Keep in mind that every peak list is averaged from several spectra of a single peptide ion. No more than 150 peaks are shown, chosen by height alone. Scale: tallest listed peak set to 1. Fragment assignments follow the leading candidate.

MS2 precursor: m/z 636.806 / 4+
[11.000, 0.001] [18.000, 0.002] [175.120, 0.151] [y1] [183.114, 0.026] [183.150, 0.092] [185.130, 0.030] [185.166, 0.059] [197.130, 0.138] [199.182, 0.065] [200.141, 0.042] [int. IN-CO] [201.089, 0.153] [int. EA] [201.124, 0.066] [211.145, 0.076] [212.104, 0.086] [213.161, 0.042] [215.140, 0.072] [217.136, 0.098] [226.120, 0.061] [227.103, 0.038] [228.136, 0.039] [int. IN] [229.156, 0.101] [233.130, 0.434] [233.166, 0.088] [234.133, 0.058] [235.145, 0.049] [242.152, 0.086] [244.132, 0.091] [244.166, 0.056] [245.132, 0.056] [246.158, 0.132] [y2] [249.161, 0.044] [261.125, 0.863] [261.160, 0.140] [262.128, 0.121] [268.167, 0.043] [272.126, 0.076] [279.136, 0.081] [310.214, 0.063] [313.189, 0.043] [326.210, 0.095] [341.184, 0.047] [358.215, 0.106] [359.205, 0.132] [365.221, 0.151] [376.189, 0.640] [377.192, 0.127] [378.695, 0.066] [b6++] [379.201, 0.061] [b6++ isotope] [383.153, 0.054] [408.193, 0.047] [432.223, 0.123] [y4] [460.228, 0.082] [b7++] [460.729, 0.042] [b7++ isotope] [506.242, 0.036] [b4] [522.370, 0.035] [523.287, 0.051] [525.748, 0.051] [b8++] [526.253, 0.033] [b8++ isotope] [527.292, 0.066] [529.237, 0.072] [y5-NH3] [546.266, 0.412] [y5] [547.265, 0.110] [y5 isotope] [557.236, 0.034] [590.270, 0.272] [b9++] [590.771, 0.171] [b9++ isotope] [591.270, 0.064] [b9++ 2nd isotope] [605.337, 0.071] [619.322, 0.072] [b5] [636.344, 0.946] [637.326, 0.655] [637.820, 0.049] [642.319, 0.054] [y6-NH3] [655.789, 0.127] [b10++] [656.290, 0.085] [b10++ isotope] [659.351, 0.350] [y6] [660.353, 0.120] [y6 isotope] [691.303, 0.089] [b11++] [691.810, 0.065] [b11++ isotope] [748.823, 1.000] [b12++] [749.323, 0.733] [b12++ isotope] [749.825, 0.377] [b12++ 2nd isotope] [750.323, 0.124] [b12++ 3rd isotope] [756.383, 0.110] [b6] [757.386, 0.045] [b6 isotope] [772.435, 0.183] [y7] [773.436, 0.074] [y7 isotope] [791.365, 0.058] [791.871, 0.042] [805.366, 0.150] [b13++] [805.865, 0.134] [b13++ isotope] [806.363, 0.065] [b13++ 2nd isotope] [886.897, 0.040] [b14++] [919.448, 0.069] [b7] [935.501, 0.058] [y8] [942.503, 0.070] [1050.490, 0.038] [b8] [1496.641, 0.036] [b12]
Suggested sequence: RGYELHYMEMADLYLINGEAR (confident, 99%)
Molecular formula: C112H170N30O34S2
Intensity explained: 48%
Residues whose order the peaks leave open: R1-E4, G18-E19

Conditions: Organism: Escherichia coli. Fragmentation mode: HCD.